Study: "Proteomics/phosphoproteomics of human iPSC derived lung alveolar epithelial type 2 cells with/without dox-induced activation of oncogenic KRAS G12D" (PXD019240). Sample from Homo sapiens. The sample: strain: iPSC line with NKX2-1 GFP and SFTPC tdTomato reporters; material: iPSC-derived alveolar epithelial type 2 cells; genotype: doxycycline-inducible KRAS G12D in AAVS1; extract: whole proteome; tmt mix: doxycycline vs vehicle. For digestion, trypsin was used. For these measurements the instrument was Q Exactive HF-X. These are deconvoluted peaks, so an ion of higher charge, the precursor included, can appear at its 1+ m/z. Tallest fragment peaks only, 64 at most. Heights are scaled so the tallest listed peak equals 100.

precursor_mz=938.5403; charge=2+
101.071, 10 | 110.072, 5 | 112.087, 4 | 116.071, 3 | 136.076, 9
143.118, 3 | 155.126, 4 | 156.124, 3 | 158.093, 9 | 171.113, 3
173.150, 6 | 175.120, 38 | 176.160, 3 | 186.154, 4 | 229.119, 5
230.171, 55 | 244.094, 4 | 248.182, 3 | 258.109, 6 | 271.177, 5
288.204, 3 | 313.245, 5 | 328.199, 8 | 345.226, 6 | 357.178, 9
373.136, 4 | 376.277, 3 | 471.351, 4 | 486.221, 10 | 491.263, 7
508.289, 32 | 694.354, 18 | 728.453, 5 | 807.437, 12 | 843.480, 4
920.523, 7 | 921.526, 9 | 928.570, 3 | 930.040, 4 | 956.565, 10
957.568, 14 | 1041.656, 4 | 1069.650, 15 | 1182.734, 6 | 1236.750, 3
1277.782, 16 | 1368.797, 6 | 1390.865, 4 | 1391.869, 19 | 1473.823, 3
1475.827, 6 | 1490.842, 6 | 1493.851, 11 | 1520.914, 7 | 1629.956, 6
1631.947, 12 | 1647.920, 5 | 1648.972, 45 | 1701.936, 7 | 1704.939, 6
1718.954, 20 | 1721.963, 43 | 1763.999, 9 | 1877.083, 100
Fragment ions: y1 +R at 175.120, y2 +L at 288.204, y3 +G at 345.226, y4 +Y at 508.289, y6 +GE at 694.354, y7 +I at 807.437, y8 +L at 920.523, y9 +K(+229.16) at 1277.782, y10 +L at 1390.865, b2 +LD at 229.119, b3 +Q at 357.178, b4 +E at 486.221, b6 +LK(+229.16) at 956.565, b7 +L at 1069.650, b8 +I at 1182.734, b10 +GE at 1368.797, y1-NH3 at 158.093, y2-NH3 at 271.177, y3-NH3 at 328.199, y4-NH3 at 491.263, y12-H2O at 1629.956, a6 at 928.570, a7 at 1041.656, DQE internal at 373.136, QELK(+229.16) internal at 728.453, immonium Q at 101.071, immonium R-NH3 at 112.087, immonium Y at 136.076, intact tag at 230.171
Potential peptides:
1. LDQELK(+229.16)LIGEYGLR (99%)
Error: -0.4 ppm
Matched intensity: 45%
Backbone bonds with an ion: 11 of 13
Protein match: Small ribosomal subunit protein uS4 (RPS9, P46781)
Observed mass: 1875.066 Da
Order taken from the database: L1-D2, G9-E10